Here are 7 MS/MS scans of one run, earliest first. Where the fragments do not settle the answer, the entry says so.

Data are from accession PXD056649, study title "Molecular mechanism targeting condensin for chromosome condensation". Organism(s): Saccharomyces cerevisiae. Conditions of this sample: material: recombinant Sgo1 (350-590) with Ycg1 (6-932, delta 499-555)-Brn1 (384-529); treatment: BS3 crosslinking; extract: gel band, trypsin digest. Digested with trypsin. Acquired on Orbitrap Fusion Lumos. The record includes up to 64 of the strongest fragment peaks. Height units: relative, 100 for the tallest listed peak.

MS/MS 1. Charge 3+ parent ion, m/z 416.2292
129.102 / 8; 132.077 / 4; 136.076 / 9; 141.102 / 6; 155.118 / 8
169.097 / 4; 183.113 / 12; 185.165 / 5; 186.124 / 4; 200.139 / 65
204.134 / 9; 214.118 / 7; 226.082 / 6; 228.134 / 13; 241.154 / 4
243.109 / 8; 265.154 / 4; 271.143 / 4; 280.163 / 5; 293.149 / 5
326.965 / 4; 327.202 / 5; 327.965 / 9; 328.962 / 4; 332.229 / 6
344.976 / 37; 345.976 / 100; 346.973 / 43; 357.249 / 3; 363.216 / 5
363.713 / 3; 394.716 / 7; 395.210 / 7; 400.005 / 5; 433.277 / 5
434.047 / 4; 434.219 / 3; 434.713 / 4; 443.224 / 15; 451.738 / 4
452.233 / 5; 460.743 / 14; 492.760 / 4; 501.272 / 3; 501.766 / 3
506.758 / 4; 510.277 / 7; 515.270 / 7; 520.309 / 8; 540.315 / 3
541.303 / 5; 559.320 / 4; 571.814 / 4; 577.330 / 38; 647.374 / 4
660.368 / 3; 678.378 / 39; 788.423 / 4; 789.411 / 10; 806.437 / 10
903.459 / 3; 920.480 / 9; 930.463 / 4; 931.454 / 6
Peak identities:
129.102 → y1-H2O
186.124 → VN-CO internal
200.139 → a2
214.118 → VN internal
228.134 → b2
243.109 → NQ internal
280.163 → y5-H2O^2
327.202 → b3
332.229 → y2
394.716 → y7-H2O^2
395.210 → y7-NH3^2
433.277 → y3
443.224 → VNQT internal
451.738 → y8-H2O^2
452.233 → y8-NH3^2
460.743 → y8^2
501.272 → y9-H2O^2
501.766 → y9-NH3^2
510.277 → y9^2
520.309 → y4
559.320 → y5-H2O
577.330 → y5
660.368 → y6-H2O
678.378 → y6
788.423 → y7-H2O
789.411 → y7-NH3
806.437 → y7
903.459 → y8-NH3
920.480 → y8
Top candidate: NLVNQTGSTK[Carbamidomethyl]K
Match probability: 0.50
Runners-up: NLVNQTGSTKK[Carbamidomethyl] (confidence 0.25)
The site of the modification is ambiguous.

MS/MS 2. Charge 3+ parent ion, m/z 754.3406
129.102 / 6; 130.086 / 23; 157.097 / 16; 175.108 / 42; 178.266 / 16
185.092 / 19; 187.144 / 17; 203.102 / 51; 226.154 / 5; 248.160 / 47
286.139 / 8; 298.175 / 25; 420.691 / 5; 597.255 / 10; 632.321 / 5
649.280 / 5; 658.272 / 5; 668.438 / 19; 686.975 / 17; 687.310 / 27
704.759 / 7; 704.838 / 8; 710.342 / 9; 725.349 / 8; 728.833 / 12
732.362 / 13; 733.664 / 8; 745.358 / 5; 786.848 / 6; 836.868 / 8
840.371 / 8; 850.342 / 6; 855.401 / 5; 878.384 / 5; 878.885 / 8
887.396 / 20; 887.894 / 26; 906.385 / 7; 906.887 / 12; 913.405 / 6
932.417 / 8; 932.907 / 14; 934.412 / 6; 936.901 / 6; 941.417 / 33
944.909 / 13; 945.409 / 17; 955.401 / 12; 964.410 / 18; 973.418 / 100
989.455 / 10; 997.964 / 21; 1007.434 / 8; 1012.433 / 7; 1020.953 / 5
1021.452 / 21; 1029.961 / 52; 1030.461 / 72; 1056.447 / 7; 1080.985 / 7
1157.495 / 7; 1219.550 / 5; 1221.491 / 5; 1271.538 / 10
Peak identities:
129.102 → y1-H2O
130.086 → y1-NH3
175.108 → a2
185.092 → b2-H2O
203.102 → b2
248.160 → y2
286.139 → IGD internal
298.175 → b3-H2O
420.691 → y7^2
597.255 → y5
649.280 → y17^3
686.975 → y18^3
687.310 → y18^3 13C
725.349 → y6
728.833 → y12^2
836.868 → y14^2
840.371 → y7
878.384 → y15-H2O^2
878.885 → y15-NH3^2
887.396 → y15^2
887.894 → y15^2 13C
941.417 → y17-CH4SO^2
944.909 → y16^2
945.409 → y16^2 13C
955.401 → y8
964.410 → y17-H2O^2
973.418 → y17^2
997.964 → y18-CH4SO^2
1007.434 → b18^2
1020.953 → y18-H2O^2
1021.452 → y18-NH3^2
1029.961 → y18^2
1030.461 → y18^2 13C
1056.447 → y9
1157.495 → y10
1271.538 → y11
Top candidate: TTIGDTTDK[Carbamidomethyl]NTTDDKSM[Oxidation]DTK
Match probability: 0.90
Runners-up: none
Monoisotopic mass: 2260.0013 Da

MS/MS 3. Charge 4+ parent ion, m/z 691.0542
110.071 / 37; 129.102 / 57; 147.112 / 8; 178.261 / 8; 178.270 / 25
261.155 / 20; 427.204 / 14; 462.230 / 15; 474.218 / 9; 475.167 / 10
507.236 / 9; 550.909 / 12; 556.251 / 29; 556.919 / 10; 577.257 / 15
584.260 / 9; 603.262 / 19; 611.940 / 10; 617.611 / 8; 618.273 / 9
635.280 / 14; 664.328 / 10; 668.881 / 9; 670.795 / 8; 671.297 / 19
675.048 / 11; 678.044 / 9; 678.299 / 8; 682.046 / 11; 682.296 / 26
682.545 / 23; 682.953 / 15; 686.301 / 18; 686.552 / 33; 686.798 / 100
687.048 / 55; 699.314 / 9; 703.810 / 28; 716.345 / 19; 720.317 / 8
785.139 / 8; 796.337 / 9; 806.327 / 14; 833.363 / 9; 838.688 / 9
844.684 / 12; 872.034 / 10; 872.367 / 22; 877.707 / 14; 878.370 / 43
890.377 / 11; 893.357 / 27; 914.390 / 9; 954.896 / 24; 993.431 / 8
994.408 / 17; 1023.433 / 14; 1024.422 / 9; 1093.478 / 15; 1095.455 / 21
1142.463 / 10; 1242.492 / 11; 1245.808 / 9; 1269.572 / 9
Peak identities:
110.071 → immonium H
129.102 → y1-H2O
147.112 → y1
261.155 → y2
427.204 → b7^2
462.230 → y4
474.218 → b4
475.167 → TEDE internal
507.236 → b13^3
556.251 → b14^3
577.257 → y5
603.262 → b5
635.280 → b11^2
675.048 → p-CH4SO^4
678.299 → y12^2
686.552 → p-H2O^4
686.798 → p-NH3^4
687.048 → p-NH3^4 13C
699.314 → b6-NH3
703.810 → b12^2
716.345 → b6
720.317 → y19^3
796.337 → b21^3
806.327 → y7
844.684 → y22^3
872.367 → b23^3
878.370 → y23^3
890.377 → y16^2
893.357 → y8
954.896 → y17^2
994.408 → y9
1023.433 → y18^2
1095.455 → y10
1242.492 → y11
1269.572 → b11
Top candidate: KTEDEIHEDTAHLM[Oxidation]TTSNN[Deamidated]N[Deamidated]SNNK
Match probability: 0.60
Runners-up: KTEDEIHEDTAHLM[Oxidation]TTSN[Deamidated]NN[Deamidated]SNNK (confidence 0.30)
The site of the modification is ambiguous.

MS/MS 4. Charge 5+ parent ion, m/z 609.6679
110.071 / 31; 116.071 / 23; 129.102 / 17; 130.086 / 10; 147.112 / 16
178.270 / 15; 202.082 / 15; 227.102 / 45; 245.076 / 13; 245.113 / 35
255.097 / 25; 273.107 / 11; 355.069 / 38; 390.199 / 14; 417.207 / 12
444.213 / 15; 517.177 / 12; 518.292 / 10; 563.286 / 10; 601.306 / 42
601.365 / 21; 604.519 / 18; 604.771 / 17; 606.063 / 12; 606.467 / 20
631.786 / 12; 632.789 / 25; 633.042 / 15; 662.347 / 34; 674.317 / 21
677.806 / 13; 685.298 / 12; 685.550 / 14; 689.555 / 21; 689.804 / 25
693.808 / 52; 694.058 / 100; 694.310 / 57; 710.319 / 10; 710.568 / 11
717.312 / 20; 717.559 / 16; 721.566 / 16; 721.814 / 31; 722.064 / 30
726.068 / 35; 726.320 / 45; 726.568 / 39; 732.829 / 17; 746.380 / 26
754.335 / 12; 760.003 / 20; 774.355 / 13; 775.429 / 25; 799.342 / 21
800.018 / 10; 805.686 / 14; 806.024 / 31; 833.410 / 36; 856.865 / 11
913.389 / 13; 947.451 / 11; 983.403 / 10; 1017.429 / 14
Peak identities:
110.071 → immonium H
116.071 → a1
129.102 → y1-H2O
130.086 → y1-NH3
147.112 → y1
245.113 → a2
255.097 → b2-H2O
273.107 → b2
390.199 → y3
417.207 → y7^2
517.177 → b4
518.292 → y4
606.063 → p-H2O^5
631.786 → y11^2
717.312 → b12^2
732.829 → y13^2
746.380 → y6
760.003 → y20^3
805.686 → y21^3
806.024 → y21^3 13C
833.410 → y7
947.451 → y8
983.403 → b17-H2O^2
Top candidate: [Acetyl]-TEDEIHEDTAHLM[Oxidation]TTSNNNSNNKNEK
Match probability: 0.90
Runners-up: none
Monoisotopic mass: 3043.3061 Da

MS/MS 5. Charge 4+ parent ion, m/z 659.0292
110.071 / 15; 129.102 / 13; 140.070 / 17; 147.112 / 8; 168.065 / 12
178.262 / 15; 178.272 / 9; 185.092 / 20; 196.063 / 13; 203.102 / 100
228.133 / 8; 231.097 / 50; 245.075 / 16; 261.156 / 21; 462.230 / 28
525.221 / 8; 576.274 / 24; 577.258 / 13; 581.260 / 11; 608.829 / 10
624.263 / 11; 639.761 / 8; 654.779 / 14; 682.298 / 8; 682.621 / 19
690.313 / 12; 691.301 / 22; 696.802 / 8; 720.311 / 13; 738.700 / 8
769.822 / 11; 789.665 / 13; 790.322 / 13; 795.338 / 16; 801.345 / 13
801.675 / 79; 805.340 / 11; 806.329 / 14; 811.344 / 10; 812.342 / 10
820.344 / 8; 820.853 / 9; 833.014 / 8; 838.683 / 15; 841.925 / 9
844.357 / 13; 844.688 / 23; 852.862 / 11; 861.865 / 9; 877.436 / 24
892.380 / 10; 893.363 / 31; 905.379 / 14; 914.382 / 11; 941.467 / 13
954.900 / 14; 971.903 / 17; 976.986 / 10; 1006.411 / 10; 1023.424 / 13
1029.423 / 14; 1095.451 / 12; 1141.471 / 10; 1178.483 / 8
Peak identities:
110.071 → immonium H
129.102 → y1-H2O
147.112 → y1
203.102 → a2
231.097 → b2
245.075 → ED internal
261.156 → y2
462.230 → y4
576.274 → y5
639.761 → b11^2
654.779 → p-NH3^4
682.621 → y18^3
691.301 → y6
720.311 → y19^3
769.822 → b13^2
801.675 → y21^3
806.329 → y7
811.344 → b14-H2O^2
820.344 → b14^2
820.853 → b14^2 13C
844.688 → y22^3
861.865 → b15-H2O^2
893.363 → y8
905.379 → b16-H2O^2
914.382 → b16^2
954.900 → y17^2
971.903 → b17^2
1023.424 → y18^2
1029.423 → b18^2
1095.451 → y10
1141.471 → b10
1178.483 → b21-NH3^2
Top candidate: TEDEIHEDTAHLM[Oxidation]TTSN[Deamidated]N[Deamidated]NSNNK
Match probability: 0.50
Runners-up: TEDEIHEDTAHLM[Oxidation]TTSN[Deamidated]NN[Deamidated]SNNK (confidence 0.40)
The site of the modification is ambiguous.

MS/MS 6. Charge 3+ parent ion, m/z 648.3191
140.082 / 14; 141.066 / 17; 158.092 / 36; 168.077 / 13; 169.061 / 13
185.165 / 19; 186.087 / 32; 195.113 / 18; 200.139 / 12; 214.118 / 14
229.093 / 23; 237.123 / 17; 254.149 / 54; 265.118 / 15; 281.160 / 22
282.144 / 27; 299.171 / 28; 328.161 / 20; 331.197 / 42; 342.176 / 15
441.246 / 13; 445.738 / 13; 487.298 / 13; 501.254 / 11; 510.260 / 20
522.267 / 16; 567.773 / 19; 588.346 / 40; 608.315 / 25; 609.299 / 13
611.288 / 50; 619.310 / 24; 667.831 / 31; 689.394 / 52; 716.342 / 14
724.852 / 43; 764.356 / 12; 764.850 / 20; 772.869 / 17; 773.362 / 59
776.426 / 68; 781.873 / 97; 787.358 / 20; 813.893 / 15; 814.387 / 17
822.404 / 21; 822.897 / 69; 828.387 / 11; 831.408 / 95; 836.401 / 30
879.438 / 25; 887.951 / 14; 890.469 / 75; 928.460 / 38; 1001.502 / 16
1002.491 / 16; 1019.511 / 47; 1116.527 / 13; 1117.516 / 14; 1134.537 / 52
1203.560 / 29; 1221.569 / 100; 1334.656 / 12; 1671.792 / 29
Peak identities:
158.092 → a2
168.077 → b2-H2O
169.061 → b2-NH3
186.087 → b2
281.160 → b3-H2O
282.144 → b3-NH3
299.171 → b3
331.197 → y3
445.738 → y8^2
487.298 → y4
501.254 → y9-H2O^2
510.260 → y9^2
567.773 → y10^2
588.346 → y5
609.299 → b6
611.288 → y11^2
667.831 → y12^2
689.394 → y6
716.342 → y13-NH3^2
724.852 → y13^2
764.356 → y14-H2O^2
764.850 → y14-NH3^2
773.362 → y14^2
776.426 → y7
813.893 → y15-H2O^2
814.387 → y15-NH3^2
822.897 → y15^2
879.438 → y16^2
890.469 → y8
1001.502 → y9-H2O
1002.491 → y9-NH3
1019.511 → y9
1116.527 → y10-H2O
1117.516 → y10-NH3
1134.537 → y10
1203.560 → y11-H2O
1221.569 → y11
1334.656 → y12
Top candidate: NAIVN[Ammonia-loss]NLSDENSTTRPSK
Match probability: 0.45
Runners-up: NAIVNN[Ammonia-loss]LSDENSTTRPSK (confidence 0.25)
The site of the modification is ambiguous.

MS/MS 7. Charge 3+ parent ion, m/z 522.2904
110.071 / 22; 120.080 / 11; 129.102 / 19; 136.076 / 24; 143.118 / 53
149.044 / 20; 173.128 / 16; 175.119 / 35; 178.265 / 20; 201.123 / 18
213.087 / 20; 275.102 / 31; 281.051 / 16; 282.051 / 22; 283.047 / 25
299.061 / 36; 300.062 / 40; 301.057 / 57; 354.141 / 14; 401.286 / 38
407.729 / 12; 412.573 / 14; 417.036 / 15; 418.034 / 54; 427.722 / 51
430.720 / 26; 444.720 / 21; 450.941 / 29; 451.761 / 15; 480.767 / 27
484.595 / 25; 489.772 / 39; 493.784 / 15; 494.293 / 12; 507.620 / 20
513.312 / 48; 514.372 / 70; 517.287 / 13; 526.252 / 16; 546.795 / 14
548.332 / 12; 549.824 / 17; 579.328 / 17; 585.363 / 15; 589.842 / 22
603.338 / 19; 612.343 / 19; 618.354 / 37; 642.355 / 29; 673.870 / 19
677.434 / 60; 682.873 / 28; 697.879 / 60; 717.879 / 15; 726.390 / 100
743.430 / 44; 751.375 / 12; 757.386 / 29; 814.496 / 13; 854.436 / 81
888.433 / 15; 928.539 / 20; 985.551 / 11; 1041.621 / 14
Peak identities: none
Top candidate: unidentified